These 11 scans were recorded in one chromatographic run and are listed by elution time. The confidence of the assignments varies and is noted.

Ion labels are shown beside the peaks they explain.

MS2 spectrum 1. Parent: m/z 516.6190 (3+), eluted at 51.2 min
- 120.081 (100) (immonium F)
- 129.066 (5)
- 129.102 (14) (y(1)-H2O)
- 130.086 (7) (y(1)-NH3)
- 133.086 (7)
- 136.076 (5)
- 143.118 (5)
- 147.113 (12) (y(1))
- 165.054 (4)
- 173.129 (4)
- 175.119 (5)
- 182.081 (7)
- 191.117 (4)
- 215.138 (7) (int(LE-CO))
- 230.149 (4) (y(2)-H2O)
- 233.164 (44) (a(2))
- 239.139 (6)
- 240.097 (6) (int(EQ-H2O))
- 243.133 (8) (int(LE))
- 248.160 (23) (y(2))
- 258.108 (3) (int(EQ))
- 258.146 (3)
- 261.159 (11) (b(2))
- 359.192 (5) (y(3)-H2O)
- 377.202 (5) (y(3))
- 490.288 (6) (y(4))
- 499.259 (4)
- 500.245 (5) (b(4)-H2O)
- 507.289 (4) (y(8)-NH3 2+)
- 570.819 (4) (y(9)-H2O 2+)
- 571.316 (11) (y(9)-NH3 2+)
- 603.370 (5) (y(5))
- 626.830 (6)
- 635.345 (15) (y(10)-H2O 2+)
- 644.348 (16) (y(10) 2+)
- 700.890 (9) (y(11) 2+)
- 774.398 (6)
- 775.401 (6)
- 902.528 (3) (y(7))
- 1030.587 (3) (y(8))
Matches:
1. FLEQQNK(cam)LLETK, probability 0.75

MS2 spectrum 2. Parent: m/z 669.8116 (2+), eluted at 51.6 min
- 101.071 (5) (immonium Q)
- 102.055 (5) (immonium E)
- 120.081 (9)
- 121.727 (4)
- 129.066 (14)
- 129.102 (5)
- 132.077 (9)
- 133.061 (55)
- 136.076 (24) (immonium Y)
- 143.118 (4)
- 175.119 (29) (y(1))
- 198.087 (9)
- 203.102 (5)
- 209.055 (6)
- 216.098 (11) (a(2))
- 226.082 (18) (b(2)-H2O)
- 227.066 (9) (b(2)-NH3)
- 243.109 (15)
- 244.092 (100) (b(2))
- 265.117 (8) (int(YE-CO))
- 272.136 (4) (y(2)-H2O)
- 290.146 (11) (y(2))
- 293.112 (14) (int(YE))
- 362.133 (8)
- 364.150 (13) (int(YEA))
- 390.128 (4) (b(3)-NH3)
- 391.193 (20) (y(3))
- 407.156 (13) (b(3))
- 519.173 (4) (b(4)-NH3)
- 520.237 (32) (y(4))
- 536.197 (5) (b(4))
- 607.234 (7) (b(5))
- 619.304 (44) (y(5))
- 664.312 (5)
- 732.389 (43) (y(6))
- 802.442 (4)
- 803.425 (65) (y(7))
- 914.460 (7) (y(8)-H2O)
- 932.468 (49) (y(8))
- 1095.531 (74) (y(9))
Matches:
1. N(deam)QYEALVETN(deam)R, probability 0.80
2. NQ(deam)YEALVETN(deam)R, probability 0.15
Positional isomers that this scan does not fully resolve.
Taxon: Homo sapiens

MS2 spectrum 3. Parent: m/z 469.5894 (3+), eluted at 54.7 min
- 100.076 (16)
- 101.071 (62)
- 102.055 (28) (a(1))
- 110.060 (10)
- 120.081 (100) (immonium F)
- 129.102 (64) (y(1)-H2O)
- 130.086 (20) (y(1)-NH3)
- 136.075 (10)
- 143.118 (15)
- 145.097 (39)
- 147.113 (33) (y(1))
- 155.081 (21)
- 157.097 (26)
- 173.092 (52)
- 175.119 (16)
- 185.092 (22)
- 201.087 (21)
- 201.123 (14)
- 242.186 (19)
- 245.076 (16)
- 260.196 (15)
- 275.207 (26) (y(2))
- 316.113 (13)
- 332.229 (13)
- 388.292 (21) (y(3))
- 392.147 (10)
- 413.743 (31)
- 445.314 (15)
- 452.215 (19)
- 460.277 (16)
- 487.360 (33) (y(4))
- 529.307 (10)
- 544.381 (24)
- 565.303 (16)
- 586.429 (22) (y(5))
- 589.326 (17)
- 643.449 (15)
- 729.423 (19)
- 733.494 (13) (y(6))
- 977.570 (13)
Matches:
1. (fo)-TTAENEFVVLKK, probability 0.35
2. TT(fo)AENEFVVLKK, probability 0.30
3. T(fo)TAENEFVVLKK, probability 0.15
Positional isomers that this scan does not fully resolve.

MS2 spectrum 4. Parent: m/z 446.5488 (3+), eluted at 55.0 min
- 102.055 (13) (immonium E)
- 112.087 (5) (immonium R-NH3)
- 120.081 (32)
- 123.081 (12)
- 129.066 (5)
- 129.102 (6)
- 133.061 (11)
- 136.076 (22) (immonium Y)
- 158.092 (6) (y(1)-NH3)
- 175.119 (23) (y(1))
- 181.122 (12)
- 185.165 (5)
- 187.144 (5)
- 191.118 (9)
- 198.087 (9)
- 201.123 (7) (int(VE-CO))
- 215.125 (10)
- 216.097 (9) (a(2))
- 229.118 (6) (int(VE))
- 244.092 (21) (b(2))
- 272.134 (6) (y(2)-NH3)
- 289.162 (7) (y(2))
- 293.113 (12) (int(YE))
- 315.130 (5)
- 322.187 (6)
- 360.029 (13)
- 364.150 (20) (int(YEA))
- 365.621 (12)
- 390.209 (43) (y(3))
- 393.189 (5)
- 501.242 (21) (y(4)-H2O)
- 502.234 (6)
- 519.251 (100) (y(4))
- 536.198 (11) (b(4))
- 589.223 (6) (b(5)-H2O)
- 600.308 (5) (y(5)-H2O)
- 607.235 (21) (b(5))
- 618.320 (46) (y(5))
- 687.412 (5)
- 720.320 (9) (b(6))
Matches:
1. (fo)-SQYEALVETNR, probability 0.65
2. S(fo)QYEALVETNR, probability 0.20
Positional isomers that this scan does not fully resolve.

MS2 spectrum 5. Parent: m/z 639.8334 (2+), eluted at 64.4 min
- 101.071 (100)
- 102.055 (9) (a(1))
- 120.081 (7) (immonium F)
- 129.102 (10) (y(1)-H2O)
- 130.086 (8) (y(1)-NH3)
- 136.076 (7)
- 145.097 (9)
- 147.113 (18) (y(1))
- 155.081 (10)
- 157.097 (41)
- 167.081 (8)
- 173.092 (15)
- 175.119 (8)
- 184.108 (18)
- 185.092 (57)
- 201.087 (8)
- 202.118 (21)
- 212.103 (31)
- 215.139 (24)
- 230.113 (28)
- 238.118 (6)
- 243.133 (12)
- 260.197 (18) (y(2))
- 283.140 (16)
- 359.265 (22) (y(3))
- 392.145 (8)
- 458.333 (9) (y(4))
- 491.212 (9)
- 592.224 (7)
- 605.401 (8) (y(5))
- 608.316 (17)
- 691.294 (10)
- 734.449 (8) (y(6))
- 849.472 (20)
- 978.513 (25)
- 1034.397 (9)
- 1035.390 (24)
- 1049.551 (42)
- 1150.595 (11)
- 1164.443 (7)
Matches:
1. (fo)-TTAENEFVVLK, probability 0.15
2. TT(fo)AENEFVVLK, probability 0.10
Positional isomers that this scan does not fully resolve.

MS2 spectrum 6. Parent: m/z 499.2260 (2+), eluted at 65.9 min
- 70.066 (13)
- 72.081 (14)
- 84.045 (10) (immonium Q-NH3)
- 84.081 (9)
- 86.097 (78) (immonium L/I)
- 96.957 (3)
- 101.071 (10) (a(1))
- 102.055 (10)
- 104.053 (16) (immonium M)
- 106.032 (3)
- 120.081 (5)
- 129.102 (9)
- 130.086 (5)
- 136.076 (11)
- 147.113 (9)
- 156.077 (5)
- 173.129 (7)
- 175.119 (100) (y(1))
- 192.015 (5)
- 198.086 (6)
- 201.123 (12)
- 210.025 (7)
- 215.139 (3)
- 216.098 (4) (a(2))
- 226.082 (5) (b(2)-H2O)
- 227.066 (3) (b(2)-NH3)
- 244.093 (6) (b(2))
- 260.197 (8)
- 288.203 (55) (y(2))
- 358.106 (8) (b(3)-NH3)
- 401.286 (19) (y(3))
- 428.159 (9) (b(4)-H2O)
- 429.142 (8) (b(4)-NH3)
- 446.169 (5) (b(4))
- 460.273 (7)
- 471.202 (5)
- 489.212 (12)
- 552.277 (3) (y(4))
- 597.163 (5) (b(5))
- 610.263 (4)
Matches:
1. QDMAC(triox)LIR, probability 0.90
Modified residues: trioxidation on C5 | Theoretical neutral mass: 996.4369 Da | Matched intensity: 67% | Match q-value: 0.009 | Order not shown by the fragments: Q1-D2, M3-A4

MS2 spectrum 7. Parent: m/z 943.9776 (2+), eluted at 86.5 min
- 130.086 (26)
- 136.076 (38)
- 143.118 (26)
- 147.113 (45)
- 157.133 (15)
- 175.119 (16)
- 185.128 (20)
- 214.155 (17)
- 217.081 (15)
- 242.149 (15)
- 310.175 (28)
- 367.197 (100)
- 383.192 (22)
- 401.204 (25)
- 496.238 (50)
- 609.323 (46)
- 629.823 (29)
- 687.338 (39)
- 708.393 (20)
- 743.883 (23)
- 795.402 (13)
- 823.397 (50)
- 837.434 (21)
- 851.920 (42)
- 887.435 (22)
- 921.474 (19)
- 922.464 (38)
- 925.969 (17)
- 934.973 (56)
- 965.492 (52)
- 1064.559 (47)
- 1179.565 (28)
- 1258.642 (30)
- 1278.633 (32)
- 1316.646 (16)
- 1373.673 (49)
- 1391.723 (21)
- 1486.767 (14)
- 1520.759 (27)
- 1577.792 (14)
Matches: unknown

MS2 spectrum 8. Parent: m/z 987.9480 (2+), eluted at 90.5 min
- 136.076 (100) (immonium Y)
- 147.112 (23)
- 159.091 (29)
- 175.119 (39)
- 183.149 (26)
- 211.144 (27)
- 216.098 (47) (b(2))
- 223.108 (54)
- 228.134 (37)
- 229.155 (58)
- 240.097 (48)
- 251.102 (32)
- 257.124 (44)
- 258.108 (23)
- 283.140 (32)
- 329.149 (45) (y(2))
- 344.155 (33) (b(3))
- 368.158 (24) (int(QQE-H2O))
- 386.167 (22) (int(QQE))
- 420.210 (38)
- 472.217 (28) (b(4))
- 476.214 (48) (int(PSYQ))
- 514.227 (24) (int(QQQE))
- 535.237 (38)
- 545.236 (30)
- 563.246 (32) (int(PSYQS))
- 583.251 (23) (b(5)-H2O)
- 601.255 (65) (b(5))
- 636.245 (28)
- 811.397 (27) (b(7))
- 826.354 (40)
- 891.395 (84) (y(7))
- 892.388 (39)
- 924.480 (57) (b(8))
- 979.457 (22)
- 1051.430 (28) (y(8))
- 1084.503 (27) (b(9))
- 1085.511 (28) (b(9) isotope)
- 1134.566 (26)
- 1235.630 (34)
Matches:
1. SQQQEPLLC(cam)PSYQSYF, probability 0.99
Modified residues: carbamidomethylation on C9 | Theoretical neutral mass: 1973.8829 Da | Matched intensity: 49% | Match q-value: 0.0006 | Order not shown by the fragments: S1-Q2, P6-L7, P10-S14, Y15-F16

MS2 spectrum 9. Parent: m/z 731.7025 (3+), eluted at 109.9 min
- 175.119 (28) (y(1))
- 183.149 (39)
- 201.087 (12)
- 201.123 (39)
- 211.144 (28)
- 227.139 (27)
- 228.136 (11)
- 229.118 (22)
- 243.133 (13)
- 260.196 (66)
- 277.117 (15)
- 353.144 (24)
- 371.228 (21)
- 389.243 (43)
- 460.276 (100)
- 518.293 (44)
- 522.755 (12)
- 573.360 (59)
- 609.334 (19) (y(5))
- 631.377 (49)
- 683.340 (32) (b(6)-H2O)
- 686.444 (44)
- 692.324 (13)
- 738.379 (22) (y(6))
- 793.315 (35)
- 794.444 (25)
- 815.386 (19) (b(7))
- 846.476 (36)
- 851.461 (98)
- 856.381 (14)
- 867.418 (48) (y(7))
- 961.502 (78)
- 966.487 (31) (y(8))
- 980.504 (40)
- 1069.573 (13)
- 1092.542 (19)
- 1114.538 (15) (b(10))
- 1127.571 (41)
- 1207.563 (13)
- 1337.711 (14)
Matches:
1. (cam)-KSDLEANVEALVEESSFLR, probability 0.15
2. K(cam)SDLEANVEALVEESSFLR, probability 0.10
3. KSD(cam)LEANVEALVEESSFLR, probability 0.05
4. KSDLE(cam)ANVEALVEESSFLR, probability 0.05
Positional isomers that this scan does not fully resolve.

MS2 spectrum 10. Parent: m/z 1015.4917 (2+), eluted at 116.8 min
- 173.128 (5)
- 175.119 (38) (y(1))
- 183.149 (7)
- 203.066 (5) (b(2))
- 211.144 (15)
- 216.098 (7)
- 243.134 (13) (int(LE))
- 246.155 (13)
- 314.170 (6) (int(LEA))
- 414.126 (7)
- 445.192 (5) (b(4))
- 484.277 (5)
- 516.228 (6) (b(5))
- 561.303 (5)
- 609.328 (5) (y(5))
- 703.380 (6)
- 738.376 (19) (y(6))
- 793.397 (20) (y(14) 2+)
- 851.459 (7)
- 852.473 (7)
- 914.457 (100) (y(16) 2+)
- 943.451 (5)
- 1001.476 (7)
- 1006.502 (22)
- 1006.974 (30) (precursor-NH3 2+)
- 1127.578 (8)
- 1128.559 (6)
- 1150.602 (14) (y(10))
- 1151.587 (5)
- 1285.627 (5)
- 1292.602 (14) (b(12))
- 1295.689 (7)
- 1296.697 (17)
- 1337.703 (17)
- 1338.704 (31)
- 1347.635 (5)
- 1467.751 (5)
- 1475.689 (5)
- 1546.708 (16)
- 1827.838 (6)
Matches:
1. SDLEANVEALVEESSFLR and a sodium ion in place of a proton (+21.982 Da), position not fixed by the fragments, probability 0.40

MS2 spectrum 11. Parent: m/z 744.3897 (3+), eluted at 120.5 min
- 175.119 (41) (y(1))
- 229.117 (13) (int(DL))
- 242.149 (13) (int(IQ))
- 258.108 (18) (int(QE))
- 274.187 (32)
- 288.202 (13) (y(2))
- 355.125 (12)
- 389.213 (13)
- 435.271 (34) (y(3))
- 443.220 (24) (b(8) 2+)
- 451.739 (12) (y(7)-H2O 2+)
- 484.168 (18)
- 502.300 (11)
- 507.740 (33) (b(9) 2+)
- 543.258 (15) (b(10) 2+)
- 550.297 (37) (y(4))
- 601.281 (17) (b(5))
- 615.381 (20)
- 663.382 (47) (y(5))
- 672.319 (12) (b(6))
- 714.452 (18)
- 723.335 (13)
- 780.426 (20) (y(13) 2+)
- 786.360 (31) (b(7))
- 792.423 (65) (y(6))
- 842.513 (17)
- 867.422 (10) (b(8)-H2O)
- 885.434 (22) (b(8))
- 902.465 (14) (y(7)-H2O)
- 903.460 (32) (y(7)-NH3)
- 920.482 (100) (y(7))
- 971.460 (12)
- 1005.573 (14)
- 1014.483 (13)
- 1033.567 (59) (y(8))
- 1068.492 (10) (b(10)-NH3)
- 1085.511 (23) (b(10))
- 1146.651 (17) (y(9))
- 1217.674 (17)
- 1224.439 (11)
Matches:
1. (fo)-KSDLEANVEALIQEIDFLR, probability 0.75
2. KS(fo)DLEANVEALIQEIDFLR, probability 0.10
Positional isomers that this scan does not fully resolve.

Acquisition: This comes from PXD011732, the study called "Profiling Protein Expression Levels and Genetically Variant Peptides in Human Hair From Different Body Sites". The sample derives from Homo sapiens. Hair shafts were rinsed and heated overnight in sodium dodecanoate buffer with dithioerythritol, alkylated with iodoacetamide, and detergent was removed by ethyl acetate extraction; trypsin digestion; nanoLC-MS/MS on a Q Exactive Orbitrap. enzyme=trypsin. Peptides were fragmented with HCD and the spectra were recorded on Q Exactive.